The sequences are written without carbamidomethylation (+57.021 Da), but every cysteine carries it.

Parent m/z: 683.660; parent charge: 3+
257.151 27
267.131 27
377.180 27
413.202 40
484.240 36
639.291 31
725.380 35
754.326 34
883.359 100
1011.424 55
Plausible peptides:
  (ac)-ELQAQIAELQEDFESEK - toss-up, 40%
  another sequence or form - toss-up, 60%
Ion assignments: 257.151 is a2; 267.131 is b2-H2O; 413.202 is b3; 484.240 is b4; 639.291 is y5; 725.380 is b6; 754.326 is y6; 883.359 is y7; 1011.424 is y8

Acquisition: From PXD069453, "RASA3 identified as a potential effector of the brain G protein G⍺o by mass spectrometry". Species sampled: Mus musculus. The study asks whether activated Gαo directly binds effector proteins in the brain. Gαo complexes were immunopurified from mouse brain lysates pretreated with GDP or GTPγS, with control IgG immunoprecipitations as negative controls, in triplicate, and analysed by LC-MS/MS to find proteins enriched with active Gαo. Experimental condition: material: whole brain lysate immunoprecipitate; treatment: control IgG IP; extract: gel plug in-gel tryptic digest. Proteins were digested with trypsin. Acquisition was done on Q Exactive Plus.